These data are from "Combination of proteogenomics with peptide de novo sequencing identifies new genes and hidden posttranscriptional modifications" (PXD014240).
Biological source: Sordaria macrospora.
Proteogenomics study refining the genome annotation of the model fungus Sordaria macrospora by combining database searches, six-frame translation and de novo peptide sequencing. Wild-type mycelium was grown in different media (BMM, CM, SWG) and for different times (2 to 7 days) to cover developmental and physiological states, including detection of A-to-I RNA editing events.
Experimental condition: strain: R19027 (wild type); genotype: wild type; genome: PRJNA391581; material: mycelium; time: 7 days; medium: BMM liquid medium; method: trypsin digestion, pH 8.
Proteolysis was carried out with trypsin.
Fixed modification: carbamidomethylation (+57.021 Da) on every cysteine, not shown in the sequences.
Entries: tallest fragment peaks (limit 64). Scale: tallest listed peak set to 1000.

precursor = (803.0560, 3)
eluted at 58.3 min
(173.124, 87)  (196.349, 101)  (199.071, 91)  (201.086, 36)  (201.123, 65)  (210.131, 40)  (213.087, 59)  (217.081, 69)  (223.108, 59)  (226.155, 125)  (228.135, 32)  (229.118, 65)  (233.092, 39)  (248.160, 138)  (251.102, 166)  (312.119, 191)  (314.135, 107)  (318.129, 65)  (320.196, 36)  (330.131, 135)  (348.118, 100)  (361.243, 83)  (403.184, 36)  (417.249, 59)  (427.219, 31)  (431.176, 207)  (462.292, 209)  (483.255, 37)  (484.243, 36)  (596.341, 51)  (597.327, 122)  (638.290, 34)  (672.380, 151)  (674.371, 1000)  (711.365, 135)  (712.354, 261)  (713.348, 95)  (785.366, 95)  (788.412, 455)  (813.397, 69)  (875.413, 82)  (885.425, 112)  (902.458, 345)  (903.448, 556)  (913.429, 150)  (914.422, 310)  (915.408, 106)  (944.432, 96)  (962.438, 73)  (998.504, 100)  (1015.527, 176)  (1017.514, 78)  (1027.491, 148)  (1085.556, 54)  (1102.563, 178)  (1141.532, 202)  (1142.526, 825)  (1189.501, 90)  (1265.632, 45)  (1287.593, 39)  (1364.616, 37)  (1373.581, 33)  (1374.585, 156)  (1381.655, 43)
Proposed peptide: (+43.01)-ASETPKQEIDYSLNNPDTLTK, 75%
Precursor neutral mass: 2406.146 Da
Fragment matches: 199.071 SE-H2O internal, 201.123 SL internal, 213.087 PD internal, 217.081 SE internal, 223.108 YS-CO internal, 226.155 PK internal, 228.135 LN internal, 229.118 ID internal, 233.092 YS-H2O internal, 248.160 y2+, 251.102 YS internal, 314.135 PDT internal, 318.129 SET internal, 361.243 y3+, 427.219 PDTL internal, 462.292 y4+, 483.255 PKQE internal, 596.341 PKQEI internal, 674.371 y6+, 711.365 PKQEID internal, 785.366 b7+, 788.412 y7+, 885.425 y8-NH3+, 902.458 y8+, 914.422 b8+, 998.504 y9-NH3+, 1015.527 y9+, 1027.491 b9+, 1085.556 y10-NH3+, 1102.563 y10+, 1142.526 b10+, 1265.632 y11+, 1287.593 b11-H2O+